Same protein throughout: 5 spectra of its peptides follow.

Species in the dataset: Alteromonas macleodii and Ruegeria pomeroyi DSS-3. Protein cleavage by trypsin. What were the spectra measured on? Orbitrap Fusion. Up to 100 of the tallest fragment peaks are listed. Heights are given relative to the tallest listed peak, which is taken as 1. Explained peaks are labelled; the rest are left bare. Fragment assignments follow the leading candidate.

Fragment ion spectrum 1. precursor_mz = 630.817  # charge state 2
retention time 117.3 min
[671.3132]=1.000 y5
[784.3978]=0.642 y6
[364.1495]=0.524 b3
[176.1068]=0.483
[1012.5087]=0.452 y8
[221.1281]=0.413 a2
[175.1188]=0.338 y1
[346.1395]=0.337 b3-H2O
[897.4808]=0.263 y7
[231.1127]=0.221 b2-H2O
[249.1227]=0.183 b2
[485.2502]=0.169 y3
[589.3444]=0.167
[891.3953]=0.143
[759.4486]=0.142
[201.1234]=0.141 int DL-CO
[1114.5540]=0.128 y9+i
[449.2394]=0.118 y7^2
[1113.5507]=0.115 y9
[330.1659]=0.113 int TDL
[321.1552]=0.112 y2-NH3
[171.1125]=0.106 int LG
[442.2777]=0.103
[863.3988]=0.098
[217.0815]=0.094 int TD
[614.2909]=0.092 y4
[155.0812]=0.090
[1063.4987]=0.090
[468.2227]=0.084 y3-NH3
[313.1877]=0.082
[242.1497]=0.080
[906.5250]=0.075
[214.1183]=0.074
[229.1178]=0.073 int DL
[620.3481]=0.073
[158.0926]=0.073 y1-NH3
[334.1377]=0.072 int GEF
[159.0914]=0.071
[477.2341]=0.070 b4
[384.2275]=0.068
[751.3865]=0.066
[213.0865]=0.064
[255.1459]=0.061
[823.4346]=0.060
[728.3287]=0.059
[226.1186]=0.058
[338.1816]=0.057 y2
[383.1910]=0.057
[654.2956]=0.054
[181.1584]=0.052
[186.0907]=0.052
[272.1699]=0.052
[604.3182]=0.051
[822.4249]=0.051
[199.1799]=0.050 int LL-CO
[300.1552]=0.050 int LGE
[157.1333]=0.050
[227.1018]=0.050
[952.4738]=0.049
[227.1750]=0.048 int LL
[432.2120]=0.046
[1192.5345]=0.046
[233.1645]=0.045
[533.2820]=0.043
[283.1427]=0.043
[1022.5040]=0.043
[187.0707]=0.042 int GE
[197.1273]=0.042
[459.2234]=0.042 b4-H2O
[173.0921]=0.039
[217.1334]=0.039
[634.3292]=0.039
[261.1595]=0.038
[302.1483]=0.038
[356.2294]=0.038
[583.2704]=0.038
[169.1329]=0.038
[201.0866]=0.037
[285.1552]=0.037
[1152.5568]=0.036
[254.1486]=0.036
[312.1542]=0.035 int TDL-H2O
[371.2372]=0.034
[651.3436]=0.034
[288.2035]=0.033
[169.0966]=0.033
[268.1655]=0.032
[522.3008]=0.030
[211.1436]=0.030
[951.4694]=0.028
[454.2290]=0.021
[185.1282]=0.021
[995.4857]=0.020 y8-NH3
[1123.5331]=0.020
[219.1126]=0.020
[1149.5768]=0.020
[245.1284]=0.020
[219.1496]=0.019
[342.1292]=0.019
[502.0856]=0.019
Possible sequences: {"FTDLLGEFYR": "confident"}

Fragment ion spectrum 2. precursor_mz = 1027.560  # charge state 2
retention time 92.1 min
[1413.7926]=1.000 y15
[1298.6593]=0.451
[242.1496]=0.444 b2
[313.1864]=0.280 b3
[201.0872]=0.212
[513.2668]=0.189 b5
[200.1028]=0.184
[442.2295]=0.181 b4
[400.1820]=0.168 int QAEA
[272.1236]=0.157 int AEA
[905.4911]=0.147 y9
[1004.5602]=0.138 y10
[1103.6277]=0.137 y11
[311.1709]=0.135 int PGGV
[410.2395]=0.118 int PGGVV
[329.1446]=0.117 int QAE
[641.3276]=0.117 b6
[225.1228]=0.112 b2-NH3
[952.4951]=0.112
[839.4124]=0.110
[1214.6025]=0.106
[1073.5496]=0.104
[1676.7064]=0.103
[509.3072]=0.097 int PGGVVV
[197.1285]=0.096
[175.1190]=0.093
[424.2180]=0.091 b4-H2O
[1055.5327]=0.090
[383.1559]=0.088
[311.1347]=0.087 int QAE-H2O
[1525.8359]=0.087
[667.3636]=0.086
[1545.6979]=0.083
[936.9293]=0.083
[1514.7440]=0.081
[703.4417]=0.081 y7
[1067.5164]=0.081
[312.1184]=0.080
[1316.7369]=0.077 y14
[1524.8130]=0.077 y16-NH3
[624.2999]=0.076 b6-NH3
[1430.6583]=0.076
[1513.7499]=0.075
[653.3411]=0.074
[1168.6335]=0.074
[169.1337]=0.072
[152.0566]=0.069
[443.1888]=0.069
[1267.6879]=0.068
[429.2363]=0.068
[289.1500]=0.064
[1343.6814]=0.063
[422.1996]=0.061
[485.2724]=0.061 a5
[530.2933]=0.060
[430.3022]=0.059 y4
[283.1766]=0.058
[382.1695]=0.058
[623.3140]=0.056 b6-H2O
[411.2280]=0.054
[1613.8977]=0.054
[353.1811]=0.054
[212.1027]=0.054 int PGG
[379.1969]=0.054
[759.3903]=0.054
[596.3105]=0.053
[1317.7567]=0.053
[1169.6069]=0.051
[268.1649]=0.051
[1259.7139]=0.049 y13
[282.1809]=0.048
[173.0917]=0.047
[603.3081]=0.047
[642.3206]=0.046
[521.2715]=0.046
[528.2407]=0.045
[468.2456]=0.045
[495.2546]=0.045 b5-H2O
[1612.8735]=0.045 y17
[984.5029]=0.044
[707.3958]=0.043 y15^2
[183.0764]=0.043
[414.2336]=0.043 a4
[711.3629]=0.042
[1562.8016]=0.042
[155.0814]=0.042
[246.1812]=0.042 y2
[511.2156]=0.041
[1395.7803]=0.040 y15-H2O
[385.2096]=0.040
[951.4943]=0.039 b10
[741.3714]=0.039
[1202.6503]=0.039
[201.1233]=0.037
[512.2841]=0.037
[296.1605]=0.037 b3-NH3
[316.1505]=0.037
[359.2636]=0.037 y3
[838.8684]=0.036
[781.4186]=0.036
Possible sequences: {"LQAEAQPGGVVVSDTTAALVK": "confident"}

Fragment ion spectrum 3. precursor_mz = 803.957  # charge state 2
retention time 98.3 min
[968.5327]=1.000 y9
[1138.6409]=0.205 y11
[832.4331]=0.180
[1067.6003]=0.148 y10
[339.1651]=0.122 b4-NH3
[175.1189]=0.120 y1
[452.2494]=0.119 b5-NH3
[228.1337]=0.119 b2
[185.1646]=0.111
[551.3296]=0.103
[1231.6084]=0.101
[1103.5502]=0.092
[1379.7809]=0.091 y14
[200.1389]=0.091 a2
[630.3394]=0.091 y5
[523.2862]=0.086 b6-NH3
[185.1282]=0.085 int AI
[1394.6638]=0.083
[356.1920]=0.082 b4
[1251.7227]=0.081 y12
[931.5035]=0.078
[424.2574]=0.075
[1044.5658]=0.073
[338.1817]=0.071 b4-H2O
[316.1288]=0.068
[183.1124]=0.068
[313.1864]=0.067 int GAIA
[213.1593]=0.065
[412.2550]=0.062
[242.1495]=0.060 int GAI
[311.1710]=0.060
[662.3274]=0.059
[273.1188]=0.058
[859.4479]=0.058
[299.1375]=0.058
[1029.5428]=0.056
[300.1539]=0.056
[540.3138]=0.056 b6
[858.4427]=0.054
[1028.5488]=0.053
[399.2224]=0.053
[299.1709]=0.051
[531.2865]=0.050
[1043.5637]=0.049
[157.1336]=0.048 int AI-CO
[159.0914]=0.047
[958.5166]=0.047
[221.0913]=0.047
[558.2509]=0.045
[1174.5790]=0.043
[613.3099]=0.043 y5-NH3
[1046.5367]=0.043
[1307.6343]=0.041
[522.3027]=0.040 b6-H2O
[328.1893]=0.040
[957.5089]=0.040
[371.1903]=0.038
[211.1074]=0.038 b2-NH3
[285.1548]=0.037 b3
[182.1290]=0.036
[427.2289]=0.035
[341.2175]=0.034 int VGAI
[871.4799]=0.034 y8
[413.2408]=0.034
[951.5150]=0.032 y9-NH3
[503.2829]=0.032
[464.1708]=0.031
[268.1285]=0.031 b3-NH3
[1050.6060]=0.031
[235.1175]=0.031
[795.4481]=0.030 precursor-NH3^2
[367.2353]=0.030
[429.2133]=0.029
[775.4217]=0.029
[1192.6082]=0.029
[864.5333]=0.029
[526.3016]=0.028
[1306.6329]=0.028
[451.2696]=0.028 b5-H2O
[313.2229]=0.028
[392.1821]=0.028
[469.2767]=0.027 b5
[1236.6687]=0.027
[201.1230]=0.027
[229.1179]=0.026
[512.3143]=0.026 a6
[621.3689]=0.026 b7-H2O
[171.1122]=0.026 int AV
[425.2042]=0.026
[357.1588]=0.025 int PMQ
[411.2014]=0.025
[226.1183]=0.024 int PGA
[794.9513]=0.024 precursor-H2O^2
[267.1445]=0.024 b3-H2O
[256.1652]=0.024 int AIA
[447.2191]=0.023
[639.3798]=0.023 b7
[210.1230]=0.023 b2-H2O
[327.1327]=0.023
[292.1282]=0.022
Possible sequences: {"QVGAIAVPGALPMQVR": "confident"}
Likely co-fragmented peptide: LVYGAGDVGLMGEVAR, charge 2, m/z 803.91; its peaks: b2 213.16, y5 531.29, y6 662.33, y8 832.43, y9 931.50, y11 1103.55, y12 1174.58, y13 1231.61, y14 1394.66

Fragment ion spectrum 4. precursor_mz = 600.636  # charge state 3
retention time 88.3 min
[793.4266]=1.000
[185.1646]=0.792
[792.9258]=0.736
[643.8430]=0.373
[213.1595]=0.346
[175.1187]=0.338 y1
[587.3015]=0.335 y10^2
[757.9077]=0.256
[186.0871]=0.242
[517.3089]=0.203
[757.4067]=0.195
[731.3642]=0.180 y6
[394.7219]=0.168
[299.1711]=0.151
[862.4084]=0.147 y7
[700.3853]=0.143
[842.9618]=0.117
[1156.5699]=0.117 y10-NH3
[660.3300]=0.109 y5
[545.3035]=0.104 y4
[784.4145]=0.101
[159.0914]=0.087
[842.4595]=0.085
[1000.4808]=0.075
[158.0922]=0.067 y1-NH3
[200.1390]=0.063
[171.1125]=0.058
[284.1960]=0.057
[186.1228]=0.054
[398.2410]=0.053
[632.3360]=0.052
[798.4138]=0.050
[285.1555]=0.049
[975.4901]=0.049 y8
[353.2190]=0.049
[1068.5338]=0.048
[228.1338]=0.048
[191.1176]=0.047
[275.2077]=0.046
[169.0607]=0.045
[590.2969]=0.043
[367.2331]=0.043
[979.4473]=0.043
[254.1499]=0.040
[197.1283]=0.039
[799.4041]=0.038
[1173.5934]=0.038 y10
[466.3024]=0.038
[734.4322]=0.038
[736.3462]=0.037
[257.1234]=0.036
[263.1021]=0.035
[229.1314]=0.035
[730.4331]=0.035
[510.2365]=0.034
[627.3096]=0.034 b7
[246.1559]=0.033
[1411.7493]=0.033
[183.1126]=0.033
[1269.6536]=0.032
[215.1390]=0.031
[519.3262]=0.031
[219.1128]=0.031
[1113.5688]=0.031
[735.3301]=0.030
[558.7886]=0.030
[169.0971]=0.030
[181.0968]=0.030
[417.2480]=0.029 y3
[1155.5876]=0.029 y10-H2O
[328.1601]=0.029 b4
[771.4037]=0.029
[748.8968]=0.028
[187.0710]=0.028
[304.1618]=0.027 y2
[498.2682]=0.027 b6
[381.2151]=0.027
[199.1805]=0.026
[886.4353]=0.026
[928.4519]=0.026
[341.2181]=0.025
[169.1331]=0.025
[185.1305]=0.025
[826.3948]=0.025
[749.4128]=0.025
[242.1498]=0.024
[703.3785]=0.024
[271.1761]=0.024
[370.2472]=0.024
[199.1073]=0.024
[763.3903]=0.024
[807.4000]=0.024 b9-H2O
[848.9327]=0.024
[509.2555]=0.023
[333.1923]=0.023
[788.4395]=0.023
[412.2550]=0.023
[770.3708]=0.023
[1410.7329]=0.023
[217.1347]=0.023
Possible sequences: {"AAGQAVEPTLMADQLER": "confident"}
Likely co-fragmented peptide: LVANLLGVNDRDSALAR, charge 3, m/z 599.67; its peaks: b2 213.16, y2 246.16, b3 284.20, b4 398.24, y5 517.31, y6 632.34, y7 788.44

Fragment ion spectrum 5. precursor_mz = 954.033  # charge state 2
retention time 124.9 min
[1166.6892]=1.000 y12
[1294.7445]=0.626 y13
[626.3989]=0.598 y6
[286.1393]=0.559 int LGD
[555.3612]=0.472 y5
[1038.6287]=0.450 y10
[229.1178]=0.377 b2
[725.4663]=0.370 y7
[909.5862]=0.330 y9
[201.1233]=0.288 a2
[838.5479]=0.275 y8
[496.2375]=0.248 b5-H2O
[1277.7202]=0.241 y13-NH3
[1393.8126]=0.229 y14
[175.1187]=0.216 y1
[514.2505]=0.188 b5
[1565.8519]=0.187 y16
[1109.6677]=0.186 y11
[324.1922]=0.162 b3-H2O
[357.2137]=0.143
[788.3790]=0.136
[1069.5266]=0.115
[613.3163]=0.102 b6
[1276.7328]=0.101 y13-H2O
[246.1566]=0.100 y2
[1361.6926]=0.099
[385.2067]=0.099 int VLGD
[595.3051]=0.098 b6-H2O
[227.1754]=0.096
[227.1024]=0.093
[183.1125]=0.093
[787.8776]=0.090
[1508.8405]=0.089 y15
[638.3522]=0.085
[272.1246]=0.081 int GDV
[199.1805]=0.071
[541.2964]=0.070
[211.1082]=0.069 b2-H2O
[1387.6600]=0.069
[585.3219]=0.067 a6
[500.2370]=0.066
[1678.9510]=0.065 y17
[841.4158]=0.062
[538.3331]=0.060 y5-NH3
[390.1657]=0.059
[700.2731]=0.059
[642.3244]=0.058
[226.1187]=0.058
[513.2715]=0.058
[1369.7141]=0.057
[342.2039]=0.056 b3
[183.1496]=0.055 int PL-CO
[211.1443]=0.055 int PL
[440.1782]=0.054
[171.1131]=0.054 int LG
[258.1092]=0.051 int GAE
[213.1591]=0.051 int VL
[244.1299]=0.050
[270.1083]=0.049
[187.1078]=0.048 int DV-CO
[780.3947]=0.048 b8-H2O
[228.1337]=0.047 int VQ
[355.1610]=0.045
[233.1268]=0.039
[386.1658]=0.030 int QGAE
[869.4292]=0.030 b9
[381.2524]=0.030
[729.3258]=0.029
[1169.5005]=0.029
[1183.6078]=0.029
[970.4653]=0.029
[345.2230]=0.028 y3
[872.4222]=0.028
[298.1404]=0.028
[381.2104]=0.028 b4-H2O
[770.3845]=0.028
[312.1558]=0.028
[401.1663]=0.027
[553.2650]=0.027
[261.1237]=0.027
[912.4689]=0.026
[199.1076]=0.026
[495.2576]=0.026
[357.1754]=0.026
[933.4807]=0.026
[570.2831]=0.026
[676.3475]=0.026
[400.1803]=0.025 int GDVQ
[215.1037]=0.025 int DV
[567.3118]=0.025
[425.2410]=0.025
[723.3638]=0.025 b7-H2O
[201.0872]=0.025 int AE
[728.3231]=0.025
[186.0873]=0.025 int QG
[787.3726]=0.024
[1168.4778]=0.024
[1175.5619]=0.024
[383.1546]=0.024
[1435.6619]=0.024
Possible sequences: {"EVLGDVQGAEALVAPLVAR": "confident"}

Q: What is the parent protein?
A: Adenylate/guanylate cyclase (SPOA0207, Q5LL22, Ruegeria pomeroyi).

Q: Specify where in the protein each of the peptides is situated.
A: FTDLLGEFYR (108-117), QVGAIAVPGALPMQVR (165-180), LQAEAQPGGVVVSDTTAALVK (215-235), EVLGDVQGAEALVAPLVAR (474-492), AAGQAVEPTLMADQLER (637-653).

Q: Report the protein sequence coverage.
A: In residues: 83 of 1008, or 8%.